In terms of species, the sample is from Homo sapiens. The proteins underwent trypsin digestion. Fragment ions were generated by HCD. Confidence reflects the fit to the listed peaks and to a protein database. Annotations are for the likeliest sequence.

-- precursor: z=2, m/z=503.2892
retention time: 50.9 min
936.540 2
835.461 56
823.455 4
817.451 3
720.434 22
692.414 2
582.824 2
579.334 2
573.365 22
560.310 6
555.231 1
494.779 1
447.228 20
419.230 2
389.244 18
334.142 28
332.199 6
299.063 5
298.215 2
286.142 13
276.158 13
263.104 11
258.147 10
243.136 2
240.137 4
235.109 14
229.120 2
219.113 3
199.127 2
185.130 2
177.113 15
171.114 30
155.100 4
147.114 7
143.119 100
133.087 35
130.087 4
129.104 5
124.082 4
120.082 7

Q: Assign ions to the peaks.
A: 147.114 = y1, 276.158 = y2, 389.244 = y3, 573.365 = y5, 720.434 = y6, 835.461 = y7, 171.114 = b2, 286.142 = b3, 129.104 = y1-18, 130.087 = y1-17, 817.451 = y7-18, 143.119 = a2, 258.147 = a3, 494.779 = precursor-17^2, 185.130 = internal AL, 219.113 = internal FA, 229.120 = internal LD, 235.109 = internal DF-28, 243.136 = internal LQ[Deamidated], 263.104 = internal DF, 298.215 = internal ALL, 332.199 = internal FAL, 334.142 = internal DFA, 447.228 = internal LDFA, 120.082 = imm F

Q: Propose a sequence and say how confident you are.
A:
1. GLDFALLQ[Deamidated]K 99%